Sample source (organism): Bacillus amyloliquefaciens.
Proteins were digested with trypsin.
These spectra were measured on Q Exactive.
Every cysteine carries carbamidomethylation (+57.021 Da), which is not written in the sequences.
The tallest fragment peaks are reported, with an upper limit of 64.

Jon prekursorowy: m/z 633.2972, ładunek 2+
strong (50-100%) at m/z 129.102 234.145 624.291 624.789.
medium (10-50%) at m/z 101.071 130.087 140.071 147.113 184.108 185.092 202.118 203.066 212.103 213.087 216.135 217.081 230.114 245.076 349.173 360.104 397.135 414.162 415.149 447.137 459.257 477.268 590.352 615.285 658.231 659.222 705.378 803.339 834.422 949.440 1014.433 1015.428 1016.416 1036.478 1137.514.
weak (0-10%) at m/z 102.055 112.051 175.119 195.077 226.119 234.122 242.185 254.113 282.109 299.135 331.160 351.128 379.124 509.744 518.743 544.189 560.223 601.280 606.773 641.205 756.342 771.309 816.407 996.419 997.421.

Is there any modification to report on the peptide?
No.

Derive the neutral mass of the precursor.
1264.580 Da, which is the difference m/z − 1.00728 multiplied by 2.

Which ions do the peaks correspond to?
[(147.113, "y1"), (234.145, "y2"), (349.173, "y3"), (477.268, "y4"), (590.352, "y5"), (705.378, "y6"), (834.422, "y7"), (949.440, "y8"), (1036.478, "y9"), (518.743, "y9^2"), (1137.514, "y10"), (230.114, "b2"), (129.102, "y1-H2O"), (130.087, "y1-NH3"), (216.135, "y2-H2O"), (331.160, "y3-H2O"), (459.257, "y4-H2O"), (816.407, "y7-H2O"), (509.744, "y9-H2O^2"), (212.103, "b2-H2O"), (213.087, "b2-NH3"), (299.135, "b3-H2O"), (414.162, "b4-H2O"), (415.149, "b4-NH3"), (544.189, "b5-NH3"), (658.231, "b6-H2O"), (659.222, "b6-NH3"), (771.309, "b7-H2O"), (1014.433, "b9-H2O"), (1015.428, "b9-NH3"), (101.071, "a1"), (202.118, "a2"), (624.291, "precursor-H2O^2"), (624.789, "precursor-NH3^2"), (203.066, "SD internal"), (217.081, "DE-CO internal"), (242.185, "IK internal"), (245.076, "DE internal"), (360.104, "DED internal"), (447.137, "SDED internal"), (102.055, "Imm-E")]

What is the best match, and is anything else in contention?
* QTSDEDIKDSK (high, 99%)

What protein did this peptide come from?
YrrS family protein (PV946_03150, A0AAP3YCI8), residues 68 to 78 (not unique: other genes encoding it, 1).

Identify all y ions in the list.
y1, y2, y3, y4, y5, y6, y7, y8, y9 and y10.